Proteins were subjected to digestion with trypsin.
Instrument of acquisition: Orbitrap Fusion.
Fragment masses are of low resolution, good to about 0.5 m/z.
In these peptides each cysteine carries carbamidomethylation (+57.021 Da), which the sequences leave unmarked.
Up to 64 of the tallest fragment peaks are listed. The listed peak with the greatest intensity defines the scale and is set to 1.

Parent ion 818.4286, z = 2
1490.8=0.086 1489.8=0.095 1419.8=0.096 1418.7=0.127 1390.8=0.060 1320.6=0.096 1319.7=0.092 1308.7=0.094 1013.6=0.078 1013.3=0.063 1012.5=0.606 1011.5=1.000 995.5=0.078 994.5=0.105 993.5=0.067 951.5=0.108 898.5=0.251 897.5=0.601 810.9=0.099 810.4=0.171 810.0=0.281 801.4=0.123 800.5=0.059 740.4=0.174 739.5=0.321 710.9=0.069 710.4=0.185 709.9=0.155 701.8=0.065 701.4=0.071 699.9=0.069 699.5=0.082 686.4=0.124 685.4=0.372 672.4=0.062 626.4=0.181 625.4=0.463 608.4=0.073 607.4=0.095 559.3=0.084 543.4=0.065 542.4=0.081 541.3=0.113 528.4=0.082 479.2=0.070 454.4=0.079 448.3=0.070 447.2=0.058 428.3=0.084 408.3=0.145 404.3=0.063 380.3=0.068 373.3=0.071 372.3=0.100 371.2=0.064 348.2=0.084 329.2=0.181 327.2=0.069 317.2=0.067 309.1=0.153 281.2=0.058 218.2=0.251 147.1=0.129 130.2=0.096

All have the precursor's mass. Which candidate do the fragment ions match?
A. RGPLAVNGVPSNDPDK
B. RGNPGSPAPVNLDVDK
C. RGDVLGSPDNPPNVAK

C (RGDVLGSPDNPPNVAK).

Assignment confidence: almost certain, 99%
Annotation: 130.2 [y1-NH3]; 147.1 [y1]; 218.2 [y2]; 317.2 [y3]; 329.2 [b3]; 428.3 [b4]; 528.4 [y5]; 541.3 [b5]; 607.4 [y6-H2O]; 625.4 [y6]; 626.4 [y6 M+1]; 685.4 [b7]; 686.4 [b7 M+1]; 709.9 [b14++]; 739.5 [y7]; 897.5 [b9]; 898.5 [b9 M+1]; 951.5 [y9]; 993.5 [b10-H2O]; 994.5 [b10-NH3]; 995.5 [b10-NH3 M+1]; 1011.5 [b10]; 1012.5 [b10 M+1]; 1319.7 [b13]; 1418.7 [b14]; 1419.8 [b14 M+1]; 1489.8 [b15]; 1490.8 [b15 M+1]